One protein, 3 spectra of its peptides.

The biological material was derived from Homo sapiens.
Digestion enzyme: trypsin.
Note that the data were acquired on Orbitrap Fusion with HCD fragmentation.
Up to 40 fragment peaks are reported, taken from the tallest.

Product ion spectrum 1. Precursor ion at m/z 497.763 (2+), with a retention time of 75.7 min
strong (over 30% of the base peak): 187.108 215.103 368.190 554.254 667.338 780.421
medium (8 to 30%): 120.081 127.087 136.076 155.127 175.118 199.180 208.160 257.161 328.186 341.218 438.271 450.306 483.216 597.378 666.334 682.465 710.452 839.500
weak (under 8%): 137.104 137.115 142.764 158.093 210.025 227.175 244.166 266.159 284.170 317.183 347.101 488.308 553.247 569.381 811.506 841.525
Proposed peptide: DVIIADC(cam)GK(+4), firm
Matched peaks: 187.108: a2, 199.180: int II-28, 208.160: y2, 215.103: b2, 227.175: int II, 328.186: b3, 347.101: int ADC(cam), 368.190: y3, 483.216: y4, 554.254: y5, 667.338: y6, 780.421: y7

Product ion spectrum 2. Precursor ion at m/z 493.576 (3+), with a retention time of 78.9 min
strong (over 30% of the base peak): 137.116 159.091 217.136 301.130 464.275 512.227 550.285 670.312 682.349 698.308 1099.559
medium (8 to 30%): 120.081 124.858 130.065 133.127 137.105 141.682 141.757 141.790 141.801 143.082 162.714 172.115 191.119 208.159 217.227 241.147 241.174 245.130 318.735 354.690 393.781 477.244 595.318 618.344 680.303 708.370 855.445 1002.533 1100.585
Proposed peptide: HYGPGWVSMANAGK(+4), firm
Matched peaks: 133.127: y1-18, 159.091: imm W, 208.159: y2, 301.130: b2, 464.275: y5, 512.227: b5, 595.318: y6, 670.312: a6, 680.303: b6-18, 682.349: y7, 698.308: b6

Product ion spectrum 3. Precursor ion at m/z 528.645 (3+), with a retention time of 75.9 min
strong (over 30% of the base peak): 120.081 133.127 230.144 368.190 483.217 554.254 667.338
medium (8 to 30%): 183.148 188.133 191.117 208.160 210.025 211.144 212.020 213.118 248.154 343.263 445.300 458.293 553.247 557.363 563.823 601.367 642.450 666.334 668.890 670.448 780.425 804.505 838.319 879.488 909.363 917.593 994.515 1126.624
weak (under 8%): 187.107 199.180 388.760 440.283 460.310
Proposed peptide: DK(+4)PLK(+4)DVIIADC(cam)GK(+4), firm
Matched peaks: 133.127: y1-18, 183.148: int PL-28, 208.160: y2, 211.144: int PL, 230.144: b2-18, 248.154: b2, 343.263: int K(+4)PL, 368.190: y3, 440.283: b4-18, 458.293: b4, 460.310: int LK(+4)DV, 483.217: y4, 554.254: y5, 557.363: int PLK(+4)DV, 563.823: y10(2+), 667.338: y6, 668.890: y12(2+), 670.448: int PLK(+4)DVI, 780.425: y7, 804.505: b7, 879.488: y8, 917.593: b8, 994.515: y9

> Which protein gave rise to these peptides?
Peptidyl-prolyl cis-trans isomerase B (PPIB, P23284).

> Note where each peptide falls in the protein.
HYGPGWVSMANAGK (132-145), DKPLKDVIIADCGK (191-204), DVIIADCGK (196-204).

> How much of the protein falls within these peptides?
Together they cover 28 out of 216 residues (13%).